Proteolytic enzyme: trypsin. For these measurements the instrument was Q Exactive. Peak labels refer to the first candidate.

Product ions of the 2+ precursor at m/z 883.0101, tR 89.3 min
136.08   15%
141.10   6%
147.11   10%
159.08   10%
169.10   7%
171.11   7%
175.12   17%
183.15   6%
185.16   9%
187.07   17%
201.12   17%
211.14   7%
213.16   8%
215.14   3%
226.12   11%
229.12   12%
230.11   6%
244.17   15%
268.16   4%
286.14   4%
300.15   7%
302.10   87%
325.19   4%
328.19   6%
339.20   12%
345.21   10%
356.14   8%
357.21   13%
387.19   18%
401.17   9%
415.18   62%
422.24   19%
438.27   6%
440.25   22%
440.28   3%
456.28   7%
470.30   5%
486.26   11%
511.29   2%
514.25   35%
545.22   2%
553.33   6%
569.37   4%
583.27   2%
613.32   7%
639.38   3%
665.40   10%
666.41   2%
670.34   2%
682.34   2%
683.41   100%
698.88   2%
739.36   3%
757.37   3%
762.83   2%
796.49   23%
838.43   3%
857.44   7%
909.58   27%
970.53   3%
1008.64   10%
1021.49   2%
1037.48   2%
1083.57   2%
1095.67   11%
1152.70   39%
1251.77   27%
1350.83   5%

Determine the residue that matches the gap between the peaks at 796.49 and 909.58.
The step is 113.09; leucine or isoleucine (L/I) has residue mass 113.08 and matches it.

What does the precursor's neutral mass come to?
First m/z − 1.00728, then × 2: 1764.006 Da.

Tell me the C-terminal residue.
K, that is, lysine.

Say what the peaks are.
683.41 = y7, 302.10 = b3, 415.18 = b4, 1152.70 = y12, 514.25 = b5, 1251.77 = y13, 909.58 = y9, 796.49 = y8, 440.25 = internal PGALT, 387.19 = a4, 201.12 = internal DL-28, 187.07 = b2, 244.17 = y2, 357.21 = internal GSVL, 339.20 = internal IPGA, 229.12 = internal DL, 486.26 = a5, 226.12 = internal PGA, 1095.67 = y11, 345.21 = y3, 665.40 = y7-18, 159.08 = a2, 1008.64 = y10, 147.11 = y1, 185.16 = internal LV-28, 213.16 = internal LV, 300.15 = internal ADL, 613.32 = b6, 211.14 = internal IP, 183.15 = internal IP-28, 328.19 = y3-17, 1350.83 = y14, 268.16 = internal IPG, 739.36 = b8-18, 440.28 = y4-18, 838.43 = b9-18, 215.14 = internal LT, 757.37 = b8, 670.34 = b7

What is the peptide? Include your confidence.
DADLVVGSVLIPGALTPK
Estimated confidence: very strong, 99%

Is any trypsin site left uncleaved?
Zero missed sites.

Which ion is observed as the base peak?
At m/z 683.41: y7, corresponding to the last 7 residues (PGALTPK), charge 1+.

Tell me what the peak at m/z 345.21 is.
Ion y3 is the peak at m/z 345.21: the last 3 residues (TPK), charge 1+.

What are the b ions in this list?
b2, b3, b4, b5, b6, b7 and b8.